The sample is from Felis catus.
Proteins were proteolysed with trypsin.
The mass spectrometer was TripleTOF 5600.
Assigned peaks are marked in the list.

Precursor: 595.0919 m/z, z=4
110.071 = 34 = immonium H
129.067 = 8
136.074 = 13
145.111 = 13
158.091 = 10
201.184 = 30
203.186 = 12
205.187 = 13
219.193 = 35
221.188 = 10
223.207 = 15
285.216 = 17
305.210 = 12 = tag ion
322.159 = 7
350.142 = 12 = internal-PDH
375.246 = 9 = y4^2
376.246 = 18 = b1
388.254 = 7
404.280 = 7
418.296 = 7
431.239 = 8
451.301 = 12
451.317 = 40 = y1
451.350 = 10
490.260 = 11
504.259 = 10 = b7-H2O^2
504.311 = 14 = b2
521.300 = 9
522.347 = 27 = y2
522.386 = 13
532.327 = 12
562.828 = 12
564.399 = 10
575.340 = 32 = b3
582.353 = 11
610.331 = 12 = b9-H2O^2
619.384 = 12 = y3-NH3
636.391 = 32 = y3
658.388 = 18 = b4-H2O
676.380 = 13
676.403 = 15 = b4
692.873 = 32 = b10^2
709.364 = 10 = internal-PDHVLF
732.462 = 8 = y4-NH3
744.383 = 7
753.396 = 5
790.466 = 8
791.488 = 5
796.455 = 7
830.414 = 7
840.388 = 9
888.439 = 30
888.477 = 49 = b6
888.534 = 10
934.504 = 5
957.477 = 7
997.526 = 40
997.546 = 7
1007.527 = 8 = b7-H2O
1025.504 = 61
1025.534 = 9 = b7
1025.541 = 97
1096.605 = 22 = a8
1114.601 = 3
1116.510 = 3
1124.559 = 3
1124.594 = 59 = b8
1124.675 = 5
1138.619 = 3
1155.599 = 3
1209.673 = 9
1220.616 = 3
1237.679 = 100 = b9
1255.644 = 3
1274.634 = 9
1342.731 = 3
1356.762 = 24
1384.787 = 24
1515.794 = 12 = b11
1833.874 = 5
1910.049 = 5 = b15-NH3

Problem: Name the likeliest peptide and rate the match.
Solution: (+304.21)-AQATPDHVLFMLLNAK(+304.21), 99%

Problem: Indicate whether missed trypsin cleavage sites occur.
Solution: Count: 0.